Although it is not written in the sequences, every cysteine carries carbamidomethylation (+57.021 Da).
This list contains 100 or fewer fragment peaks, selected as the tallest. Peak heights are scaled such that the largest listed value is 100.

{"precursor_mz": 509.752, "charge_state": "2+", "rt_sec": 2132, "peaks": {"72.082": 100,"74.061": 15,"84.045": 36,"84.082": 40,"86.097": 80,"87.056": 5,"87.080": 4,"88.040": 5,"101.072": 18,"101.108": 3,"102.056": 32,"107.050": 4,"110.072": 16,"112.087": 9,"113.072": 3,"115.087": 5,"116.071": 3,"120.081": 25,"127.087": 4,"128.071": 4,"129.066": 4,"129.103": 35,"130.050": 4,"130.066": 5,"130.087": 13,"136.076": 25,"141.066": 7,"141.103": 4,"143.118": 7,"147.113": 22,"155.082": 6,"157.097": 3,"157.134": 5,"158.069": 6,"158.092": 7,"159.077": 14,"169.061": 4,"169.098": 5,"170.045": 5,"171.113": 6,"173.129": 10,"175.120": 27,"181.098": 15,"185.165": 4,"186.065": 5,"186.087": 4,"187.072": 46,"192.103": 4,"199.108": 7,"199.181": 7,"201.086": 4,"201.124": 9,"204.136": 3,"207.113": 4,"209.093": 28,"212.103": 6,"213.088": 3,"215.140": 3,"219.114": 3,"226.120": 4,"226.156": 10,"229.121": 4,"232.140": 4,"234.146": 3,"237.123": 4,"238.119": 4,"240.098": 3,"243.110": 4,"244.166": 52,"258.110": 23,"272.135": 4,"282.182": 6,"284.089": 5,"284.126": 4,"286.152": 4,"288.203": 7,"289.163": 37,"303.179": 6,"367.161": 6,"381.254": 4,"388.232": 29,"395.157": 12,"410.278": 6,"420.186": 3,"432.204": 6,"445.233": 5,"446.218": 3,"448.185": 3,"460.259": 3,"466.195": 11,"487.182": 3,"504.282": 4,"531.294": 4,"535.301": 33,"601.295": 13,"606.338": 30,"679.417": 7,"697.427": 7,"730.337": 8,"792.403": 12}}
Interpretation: EPGEAFVGGR (prob. 0.99)
Matched intensity: 41%
Bonds covered: 9 of 9
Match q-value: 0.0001
Protein's organism: Homo sapiens
Measured neutral mass: 1017.489 Da
Order not fixed by the main ion series: none
Explained peaks:
72.082 → imm. V
84.045 → imm. E-H2O
102.056 → a1
112.087 → imm. R-NH3
120.081 → imm. F
158.092 → y1-NH3
175.120 → y1
199.108 → a2
209.093 → b2-H2O
232.140 → y2
240.098 → int(GEA-H2O)
258.110 → int(GEA)
272.135 → y3-NH3
284.126 → b3
289.163 → y3
388.232 → y4
395.157 → b4-H2O
445.233 → y9^2+
466.195 → b5-H2O
535.301 → y5
606.338 → y6
730.337 → b7
792.403 → y8

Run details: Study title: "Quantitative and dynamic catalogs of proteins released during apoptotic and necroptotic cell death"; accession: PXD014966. The biological material was derived from Homo sapiens. The sample: time: 7 h; method: label-free. The proteins were cleaved with trypsin. The peptide ions were fragmented by HCD.